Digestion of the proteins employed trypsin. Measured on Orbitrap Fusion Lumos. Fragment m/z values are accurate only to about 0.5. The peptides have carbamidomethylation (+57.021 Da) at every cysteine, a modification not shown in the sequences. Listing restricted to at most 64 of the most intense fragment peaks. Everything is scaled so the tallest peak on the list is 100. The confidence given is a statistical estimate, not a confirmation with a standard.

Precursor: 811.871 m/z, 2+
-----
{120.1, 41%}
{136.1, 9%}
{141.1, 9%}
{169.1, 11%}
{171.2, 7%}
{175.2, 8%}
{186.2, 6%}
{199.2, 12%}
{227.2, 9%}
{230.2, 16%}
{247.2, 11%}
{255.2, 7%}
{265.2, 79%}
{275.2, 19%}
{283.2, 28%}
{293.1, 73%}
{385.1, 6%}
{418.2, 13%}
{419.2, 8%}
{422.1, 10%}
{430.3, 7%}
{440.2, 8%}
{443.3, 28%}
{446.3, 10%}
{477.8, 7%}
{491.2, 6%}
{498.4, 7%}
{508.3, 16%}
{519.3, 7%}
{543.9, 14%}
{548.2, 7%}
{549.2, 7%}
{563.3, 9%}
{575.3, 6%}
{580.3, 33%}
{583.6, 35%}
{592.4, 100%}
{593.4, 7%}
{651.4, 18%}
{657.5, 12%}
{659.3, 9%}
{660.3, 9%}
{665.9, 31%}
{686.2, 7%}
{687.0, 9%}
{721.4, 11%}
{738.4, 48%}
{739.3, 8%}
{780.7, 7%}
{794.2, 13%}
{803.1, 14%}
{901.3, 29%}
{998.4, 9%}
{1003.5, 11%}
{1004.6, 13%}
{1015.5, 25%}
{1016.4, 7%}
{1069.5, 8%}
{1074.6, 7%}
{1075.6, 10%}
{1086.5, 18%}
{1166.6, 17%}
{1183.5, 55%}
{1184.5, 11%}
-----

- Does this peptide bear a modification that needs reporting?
  Nope.

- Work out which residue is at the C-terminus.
  N, that is, asparagine.

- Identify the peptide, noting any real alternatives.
  EYFPANYSAHGRPN
How sure: very strong

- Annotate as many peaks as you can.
  120.1 imm(F), 136.1 imm(Y), 230.2 y2, 265.2 a2, 275.2 b2-H2O, 293.1 b2, 422.1 b3-H2O, 440.2 b3, 443.3 y4, 508.3 y9^2, 519.3 b4-H2O, 543.9 y10^2, 563.3 y5-NH3, 580.3 y5, 592.4 y11^2, 651.4 y6, 665.9 y12^2, 721.4 y7-NH3, 738.4 y7, 739.3 y7 M+1, 803.1 precursor-H2O^2, 901.3 y8, 998.4 y9-NH3, 1015.5 y9, 1016.4 y9 M+1, 1069.5 y10-NH3, 1086.5 y10, 1166.6 y11-NH3, 1183.5 y11, 1184.5 y11 M+1

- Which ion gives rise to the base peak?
  The ion at m/z 592.4 is y11^2, corresponding to the last 11 residues (PANYSAHGRPN), charge 2+.

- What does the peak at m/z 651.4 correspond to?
  m/z 651.4 is assigned as y6, that is, the last 6 residues (AHGRPN), charge 1+.

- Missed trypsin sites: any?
  No.